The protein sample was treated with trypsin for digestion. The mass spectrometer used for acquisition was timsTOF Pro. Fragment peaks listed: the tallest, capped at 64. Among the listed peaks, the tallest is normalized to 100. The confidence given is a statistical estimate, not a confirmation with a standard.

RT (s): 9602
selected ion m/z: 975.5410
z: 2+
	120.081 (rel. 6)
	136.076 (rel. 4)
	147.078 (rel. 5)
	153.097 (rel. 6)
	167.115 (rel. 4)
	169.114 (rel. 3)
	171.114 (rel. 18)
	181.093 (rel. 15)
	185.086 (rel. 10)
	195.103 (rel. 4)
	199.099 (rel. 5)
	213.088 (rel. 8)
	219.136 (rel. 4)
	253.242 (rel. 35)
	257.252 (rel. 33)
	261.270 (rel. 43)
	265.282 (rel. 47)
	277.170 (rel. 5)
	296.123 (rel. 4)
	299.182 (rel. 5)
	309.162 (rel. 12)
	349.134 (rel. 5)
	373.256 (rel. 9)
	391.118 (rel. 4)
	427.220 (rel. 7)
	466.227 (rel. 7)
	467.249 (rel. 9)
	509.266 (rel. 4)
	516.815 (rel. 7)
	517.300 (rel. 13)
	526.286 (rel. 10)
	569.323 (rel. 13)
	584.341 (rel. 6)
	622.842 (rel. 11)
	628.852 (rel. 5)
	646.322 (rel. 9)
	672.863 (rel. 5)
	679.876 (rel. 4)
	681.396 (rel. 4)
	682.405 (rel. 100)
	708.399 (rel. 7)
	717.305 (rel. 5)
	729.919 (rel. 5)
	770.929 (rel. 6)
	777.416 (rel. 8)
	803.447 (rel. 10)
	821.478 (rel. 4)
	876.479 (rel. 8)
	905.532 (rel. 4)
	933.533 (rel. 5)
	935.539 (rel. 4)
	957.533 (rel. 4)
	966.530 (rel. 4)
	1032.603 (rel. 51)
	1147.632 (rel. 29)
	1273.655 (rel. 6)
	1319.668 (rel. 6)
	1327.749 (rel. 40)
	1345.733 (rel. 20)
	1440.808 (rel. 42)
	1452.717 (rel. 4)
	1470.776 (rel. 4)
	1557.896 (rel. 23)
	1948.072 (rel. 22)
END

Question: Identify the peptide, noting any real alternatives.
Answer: (+304.21)-YTLPPGVDPTLVSSSL
Match probability: 99%

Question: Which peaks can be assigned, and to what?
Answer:
y2 219.136
y8 803.447
b2 569.323
b3 682.405
b6 933.533
b7 1032.603
b8 1147.632
b10 1345.733
b12 1557.896
b11-H2O 1440.808
precursor-H2O++ 966.530
int. DPTL 427.220
int. PPGVD 466.227
imm(Y) 136.076

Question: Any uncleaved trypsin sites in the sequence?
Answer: Count: 0.

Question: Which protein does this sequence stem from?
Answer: Heat shock protein beta-1 (Hspb1, A0A8C2QII0), residues 150 to 165; the same sequence is also encoded elsewhere (other genes: 2).

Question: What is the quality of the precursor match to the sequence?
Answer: m/z calculated: 975.5414. Resulting error: -0.4 ppm.